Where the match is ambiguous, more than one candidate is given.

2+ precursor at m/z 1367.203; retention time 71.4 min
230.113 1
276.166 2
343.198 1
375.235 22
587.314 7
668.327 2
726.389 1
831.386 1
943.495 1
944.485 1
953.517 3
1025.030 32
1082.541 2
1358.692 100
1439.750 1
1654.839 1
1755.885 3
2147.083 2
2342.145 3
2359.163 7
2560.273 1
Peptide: QTILNDYITSQQMQVNLRPDVTR (prob. 90%)
Backbone bonds with an ion: 8 of 22
Organism: Mus musculus
Precursor neutral mass: 2732.391 Da
Residues whose order the peaks leave open: Q1-T2, L4-N5, I8-R18, P19-D20, T22-R23
Ion assignments: 276.166 is y2, 375.235 is y3, 587.314 is y5, 943.495 is y16^2+, 1025.030 is y17^2+, 1082.541 is y18^2+, 230.113 is b2, 343.198 is b3, 2147.083 is b18, 2359.163 is b20, 726.389 is y6-NH3, 953.517 is y8-NH3, 1439.750 is y12-NH3, 1654.839 is y14-NH3, 1755.885 is y15-NH3, 668.327 is b6-NH3, 831.386 is b7-NH3, 2342.145 is b20-NH3, 1358.692 is precursor-NH3^2+

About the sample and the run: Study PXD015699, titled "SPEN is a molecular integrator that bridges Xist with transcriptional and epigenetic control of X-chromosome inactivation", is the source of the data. Sample from Mus musculus. Sample conditions: material: nuclear extract; extract: GFP-trap immunoprecipitate. The protein sample was treated with trypsin for digestion. MS/MS on Q Exactive HF-X, fragmentation by HCD.